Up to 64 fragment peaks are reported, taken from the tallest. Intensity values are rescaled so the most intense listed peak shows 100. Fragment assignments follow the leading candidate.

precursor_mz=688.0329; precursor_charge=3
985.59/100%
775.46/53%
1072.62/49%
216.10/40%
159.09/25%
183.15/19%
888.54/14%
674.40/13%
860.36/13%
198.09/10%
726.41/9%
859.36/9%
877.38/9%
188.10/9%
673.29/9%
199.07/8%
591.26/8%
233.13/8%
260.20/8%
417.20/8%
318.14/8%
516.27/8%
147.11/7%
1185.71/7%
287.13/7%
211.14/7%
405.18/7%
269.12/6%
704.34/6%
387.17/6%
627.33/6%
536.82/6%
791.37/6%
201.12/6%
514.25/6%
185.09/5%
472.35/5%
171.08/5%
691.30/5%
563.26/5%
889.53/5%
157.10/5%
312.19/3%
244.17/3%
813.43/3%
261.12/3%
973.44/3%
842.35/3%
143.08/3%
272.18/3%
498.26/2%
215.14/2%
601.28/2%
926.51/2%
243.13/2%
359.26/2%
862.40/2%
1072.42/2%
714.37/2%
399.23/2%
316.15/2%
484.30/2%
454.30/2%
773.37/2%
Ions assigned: 147.11 y1 | 157.10 internal SP-CO | 159.09 immonium W | 183.15 internal PI-CO | 185.09 internal SP | 188.10 a2 | 198.09 b2-H2O | 199.07 b2-NH3 | 201.12 internal IS | 211.14 internal PI | 215.14 internal IT | 216.10 b2 | 233.13 internal PY-CO | 260.20 y2 | 261.12 internal PY | 269.12 b3-H2O | 287.13 b3 | 312.19 internal PIT | 316.15 internal SDL | 318.14 internal PYG | 359.26 y3 | 399.23 internal SPIT | 405.18 internal PYGS | 417.20 internal ITSD | 472.35 y4 | 484.30 y9-H2O++ | 514.25 internal PITSD | 536.82 y10++ | 591.26 internal PYGSW | 627.33 internal PITSDL | 673.29 b7-H2O | 674.40 y6 | 691.30 b7 | 704.34 internal PYGSWI | 775.46 y7 | 860.36 b8-NH3 | 877.38 b8 | 888.54 y8 | 973.44 b9-NH3 | 985.59 y9 | 1072.62 y10 | 1185.71 y11
Possible sequences: {"NTAPYGSWISPITSDLVIK": "near certain"}
Modified residues: none; Matched intensity: 86%; Bonds covered: 13 of 18; Order not fixed by the main ion series: N1-T2, P4-S7, S14-D15

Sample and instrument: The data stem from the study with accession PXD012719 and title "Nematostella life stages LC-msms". The sample analysed here came from Nematostella vectensis. The protein sample was treated with trypsin for digestion. MS used: Q Exactive. The peak lists were processed by MaxQuant, which moves fragments of known charge to their 1+ m/z.